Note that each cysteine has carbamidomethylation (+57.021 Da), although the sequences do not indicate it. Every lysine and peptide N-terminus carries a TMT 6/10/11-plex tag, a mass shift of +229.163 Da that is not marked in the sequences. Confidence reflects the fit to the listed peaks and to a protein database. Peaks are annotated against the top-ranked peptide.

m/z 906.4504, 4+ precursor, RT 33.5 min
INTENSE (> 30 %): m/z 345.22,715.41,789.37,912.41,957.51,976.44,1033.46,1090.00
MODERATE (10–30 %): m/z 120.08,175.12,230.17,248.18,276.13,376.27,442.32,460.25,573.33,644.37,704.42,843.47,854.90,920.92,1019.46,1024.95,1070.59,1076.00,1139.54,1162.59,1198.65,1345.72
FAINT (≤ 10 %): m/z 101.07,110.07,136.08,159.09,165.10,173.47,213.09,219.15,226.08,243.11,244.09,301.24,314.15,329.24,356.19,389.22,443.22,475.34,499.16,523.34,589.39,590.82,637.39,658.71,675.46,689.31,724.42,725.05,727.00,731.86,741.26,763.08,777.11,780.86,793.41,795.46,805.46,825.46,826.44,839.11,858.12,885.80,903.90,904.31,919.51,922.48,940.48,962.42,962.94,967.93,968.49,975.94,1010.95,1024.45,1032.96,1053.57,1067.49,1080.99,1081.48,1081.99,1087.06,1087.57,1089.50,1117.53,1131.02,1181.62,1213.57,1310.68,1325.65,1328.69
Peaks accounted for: 101.07 is imm. Q; 110.07 is imm. H; 120.08 is imm. F; 136.08 is imm. Y; 175.12 is y(1); 226.08 is int. NE-H2O; 230.17 is intact tag; 243.11 is int. QN; 244.09 is int. NE; 276.13 is int. FQ; 301.24 is a(1); 314.15 is int. NQA; 329.24 is b(1); 345.22 is y(3); 356.19 is int. QNL; 389.22 is int. FQL; 442.32 is b(2); 443.22 is y(4)-NH3; 460.25 is y(4); 499.16 is int. HDMD; 573.33 is y(5); 589.39 is b(3); 590.82 is y(11)-H2O^2; 644.37 is y(6); 704.42 is b(4); 715.41 is y(7); 731.86 is b(10)^2; 780.86 is b(11)-NH3^2; 789.37 is b(11)^2; 805.46 is b(5); 825.46 is y(8)-H2O; 826.44 is y(8)-NH3; 843.47 is y(8); 854.90 is b(12)^2; 903.90 is b(13)-NH3^2; 912.41 is b(13)^2; 919.51 is b(6); 940.48 is y(9)-NH3; 957.51 is y(9); 967.93 is b(14)-NH3^2; 976.44 is b(14)^2; 1024.45 is b(15)-H2O^2; 1024.95 is b(15)-NH3^2; 1033.46 is b(15)^2; 1053.57 is y(10)-NH3; 1070.59 is y(10); 1080.99 is b(16)-H2O^2; 1090.00 is b(16)^2; 1131.02 is b(17)-NH3^2; 1139.54 is b(17)^2; 1162.59 is b(8); 1181.62 is y(11)-NH3; 1198.65 is y(11); 1325.65 is b(9); 1328.69 is y(12)-NH3; 1345.72 is y(12)
Best hit: VIFDTNNEYHDMDQNLVFQLNQAAIDGIR
Conf.: 0.99
Alternative assignments: none
PTMs: only the fixed ones | Molecular formula: C156[13C]4H245N42[15N]O51S | Calculated mass: 3621.7725 Da | Backbone bonds with an ion: 26 of 28 | Protein: cellulase (CTHT_0055880, G0SC45) | Protein positions: 214-242 | Organism: Chaetomium thermophilum | Neutral mass: 3621.772 Da

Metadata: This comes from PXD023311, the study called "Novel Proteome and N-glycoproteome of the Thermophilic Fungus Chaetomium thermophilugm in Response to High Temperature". Sample: Thermochaetoides thermophila. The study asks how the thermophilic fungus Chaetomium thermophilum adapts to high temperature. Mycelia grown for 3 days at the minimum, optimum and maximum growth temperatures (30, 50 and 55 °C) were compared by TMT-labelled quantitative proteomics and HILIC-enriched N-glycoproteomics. Sample details: strain: CGMCC 3.17990; material: mycelium; medium: CCM medium; time: 3 days growth; temperature: 30, 50 and 55 °C mixed in one TMT set; fraction: 18. The sample was digested using trypsin. Instrument: Q Exactive Plus (fragmentation by HCD).